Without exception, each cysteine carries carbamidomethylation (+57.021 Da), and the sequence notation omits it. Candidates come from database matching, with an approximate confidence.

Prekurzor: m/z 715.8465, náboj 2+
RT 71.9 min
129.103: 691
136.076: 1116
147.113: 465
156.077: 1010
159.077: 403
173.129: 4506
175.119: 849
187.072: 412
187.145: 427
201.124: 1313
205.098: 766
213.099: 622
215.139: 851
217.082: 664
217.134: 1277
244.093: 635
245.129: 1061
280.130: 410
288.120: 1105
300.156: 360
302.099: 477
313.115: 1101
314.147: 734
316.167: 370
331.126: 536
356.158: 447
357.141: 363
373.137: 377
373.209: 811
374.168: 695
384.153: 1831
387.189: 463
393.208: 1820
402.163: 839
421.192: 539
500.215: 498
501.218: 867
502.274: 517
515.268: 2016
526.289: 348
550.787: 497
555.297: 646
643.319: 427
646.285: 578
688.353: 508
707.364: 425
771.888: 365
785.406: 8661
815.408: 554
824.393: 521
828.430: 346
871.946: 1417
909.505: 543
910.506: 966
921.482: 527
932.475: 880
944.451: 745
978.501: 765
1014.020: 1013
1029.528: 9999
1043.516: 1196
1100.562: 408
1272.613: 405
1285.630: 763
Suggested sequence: ASN(deam)GAPFPWNNVR (confidence 98%)
Elemental formula: C64H91N19O19
Theoretical neutral mass: 1429.6739 Da
Error: +3.2 ppm
Matched intensity: 53%
Species: Cricetulus griseus
Residues the ladder does not order: A1-S2, N3-G4, N10-V12
Explained peaks: 159.08 = b2; 175.12 = y1; 217.13 = PF-CO internal; 244.09 = N(deam)GA internal; 245.13 = PF internal; 313.12 = b4-H2O; 316.17 = APF internal; 331.13 = b4; 374.17 = a5; 384.15 = b5-H2O; 393.21 = y6 2+; 402.16 = b5; 502.27 = y4; 515.27 = y8 2+; 550.79 = y9 2+; 646.29 = b7; 688.35 = y5; 785.41 = y6; 932.48 = y7; 1029.53 = y8; 1100.56 = y9; 1272.61 = y11

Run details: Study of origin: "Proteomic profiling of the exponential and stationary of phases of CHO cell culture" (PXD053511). The sample was prepared from Cricetulus griseus. Recorded for this sample: strain: CHO-K1GS (non-antibody producing); material: cell pellet; medium: CD FortiCHO with 4 mM L-glutamine; treatment: cycloheximide before harvest; dose: 100 µg/ml for 5 min; time: 96 h (exponential phase). The peptides come from proteins digested with trypsin. Spectra were acquired by HCD fragmentation; the instrument was Orbitrap Eclipse.